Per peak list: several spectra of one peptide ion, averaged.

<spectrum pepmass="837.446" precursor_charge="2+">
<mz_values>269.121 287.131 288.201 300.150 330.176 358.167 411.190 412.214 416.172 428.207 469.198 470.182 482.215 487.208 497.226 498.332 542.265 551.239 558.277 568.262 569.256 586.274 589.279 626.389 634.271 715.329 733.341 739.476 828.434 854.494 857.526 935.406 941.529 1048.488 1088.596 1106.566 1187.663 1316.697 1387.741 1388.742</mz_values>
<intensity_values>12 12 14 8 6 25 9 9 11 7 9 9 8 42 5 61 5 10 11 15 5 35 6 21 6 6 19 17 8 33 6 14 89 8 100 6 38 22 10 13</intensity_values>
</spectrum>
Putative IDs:
#1 ASQAEVFSDIQPLIR - near certain, 99%
Matched intensity: 91%
Bond coverage: 10 of 14
Fragment matches: 288.201 = y2 | 498.332 = y4 | 626.389 = y5 | 739.476 = y6 | 854.494 = y7 | 941.529 = y8 | 1088.596 = y9 | 1187.663 = y10 | 1316.697 = y11 | 1387.741 = y12 | 287.131 = b3 | 358.167 = b4 | 487.208 = b5 | 586.274 = b6 | 733.341 = b7 | 935.406 = b9 | 1048.488 = b10 | 269.121 = b3-H2O | 469.198 = b5-H2O | 470.182 = b5-NH3 | 568.262 = b6-H2O | 715.329 = b7-H2O | 330.176 = a4 | 558.277 = a6 | 828.434 = precursor-H2O++ | 300.150 = int(AEV) | 416.172 = int(SQAE) | 428.207 = int(QAEV) | 569.256 = b6-H2O 13C | 1388.742 = y12 13C

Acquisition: The analysed material came from Zea mays. Fragmentation by CID.